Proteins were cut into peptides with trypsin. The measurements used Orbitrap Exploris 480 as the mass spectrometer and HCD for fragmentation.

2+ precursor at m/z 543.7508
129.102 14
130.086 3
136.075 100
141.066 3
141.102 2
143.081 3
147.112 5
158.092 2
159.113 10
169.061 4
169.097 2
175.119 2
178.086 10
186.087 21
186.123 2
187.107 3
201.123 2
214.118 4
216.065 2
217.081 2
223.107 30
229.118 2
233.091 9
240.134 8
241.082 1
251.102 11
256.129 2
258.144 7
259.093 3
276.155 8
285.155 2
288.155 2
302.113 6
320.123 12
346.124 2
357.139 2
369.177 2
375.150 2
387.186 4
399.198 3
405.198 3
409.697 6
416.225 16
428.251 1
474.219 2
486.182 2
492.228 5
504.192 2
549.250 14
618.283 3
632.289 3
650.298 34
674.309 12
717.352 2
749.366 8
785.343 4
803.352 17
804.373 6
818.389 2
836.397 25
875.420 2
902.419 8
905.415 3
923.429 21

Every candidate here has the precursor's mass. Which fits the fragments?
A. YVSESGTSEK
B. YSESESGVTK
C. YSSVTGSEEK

Answer: C, YSSVTGSEEK.

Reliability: firm, 99%
Fragment assignments:
147.11 → y1
276.16 → y2
405.20 → y3
492.23 → y4
549.25 → y5
650.30 → y6
749.37 → y7
836.40 → y8
923.43 → y9
251.10 → b2
129.10 → y1-H2O
130.09 → y1-NH3
258.14 → y2-H2O
387.19 → y3-H2O
474.22 → y4-H2O
632.29 → y6-H2O
818.39 → y8-H2O
409.70 → y8-H2O++
905.42 → y9-H2O
233.09 → b2-H2O
320.12 → b3-H2O
223.11 → a2
159.11 → SV-CO internal
169.10 → SV-H2O internal
187.11 → SV internal
201.12 → VT internal
217.08 → SE internal
241.08 → EE-H2O internal
259.09 → EE internal
288.16 → SVT internal
346.12 → SEE internal
375.15 → TGSE internal
136.08 → immonium Y